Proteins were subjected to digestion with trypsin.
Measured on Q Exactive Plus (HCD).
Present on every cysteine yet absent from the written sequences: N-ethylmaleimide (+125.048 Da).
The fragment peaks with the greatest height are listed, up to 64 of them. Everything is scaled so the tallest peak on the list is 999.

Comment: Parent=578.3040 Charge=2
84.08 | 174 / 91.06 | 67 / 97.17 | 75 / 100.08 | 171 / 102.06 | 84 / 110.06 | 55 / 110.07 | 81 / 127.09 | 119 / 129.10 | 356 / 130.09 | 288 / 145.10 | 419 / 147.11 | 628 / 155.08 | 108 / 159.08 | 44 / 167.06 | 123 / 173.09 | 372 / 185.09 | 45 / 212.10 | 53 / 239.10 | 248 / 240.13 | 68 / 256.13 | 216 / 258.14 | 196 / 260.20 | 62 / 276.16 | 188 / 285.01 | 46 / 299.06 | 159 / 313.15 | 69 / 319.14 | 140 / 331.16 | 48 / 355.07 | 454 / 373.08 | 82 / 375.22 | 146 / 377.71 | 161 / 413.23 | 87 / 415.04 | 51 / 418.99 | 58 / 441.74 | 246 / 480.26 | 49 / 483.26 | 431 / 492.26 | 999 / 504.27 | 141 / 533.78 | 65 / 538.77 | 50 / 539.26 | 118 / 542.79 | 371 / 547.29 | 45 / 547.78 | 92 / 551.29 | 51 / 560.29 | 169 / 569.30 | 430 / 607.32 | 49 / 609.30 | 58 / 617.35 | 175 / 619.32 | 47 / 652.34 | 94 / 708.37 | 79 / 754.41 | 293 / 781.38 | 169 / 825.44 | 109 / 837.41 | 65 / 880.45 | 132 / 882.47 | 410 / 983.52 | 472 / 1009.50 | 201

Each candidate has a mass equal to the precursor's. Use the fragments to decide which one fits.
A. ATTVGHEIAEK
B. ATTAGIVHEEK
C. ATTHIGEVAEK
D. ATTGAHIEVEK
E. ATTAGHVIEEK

It's D: ATTGAHIEVEK. How many b and y ions does each candidate match? 10 for A, 12 for B, 10 for C, 21 for D and 14 for E.

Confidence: very high
Labelled peaks: {"492.26": "y9(2+)", "147.11": "y1", "983.52": "y9", "483.26": "y9-H2O(2+)", "569.30": "prec-H2O(2+)", "145.10": "a2", "882.47": "y8", "173.09": "b2", "542.79": "y10(2+)", "129.10": "y1-H2O", "754.41": "y6", "130.09": "y1-NH3", "441.74": "y8(2+)", "256.13": "b3-H2O", "1009.50": "b10", "258.14": "y2-H2O", "276.16": "y2", "617.35": "y5", "84.08": "imm(K-NH3)", "781.38": "b8", "377.71": "y6(2+)", "375.22": "y3", "504.27": "y4", "880.45": "b9", "539.26": "b6", "825.44": "y7", "155.08": "b2-H2O", "652.34": "b7", "413.23": "y7(2+)", "102.06": "imm(E)", "110.07": "imm(H)", "313.15": "b4-H2O", "533.78": "y10-H2O(2+)", "331.16": "b4", "159.08": "TG internal"}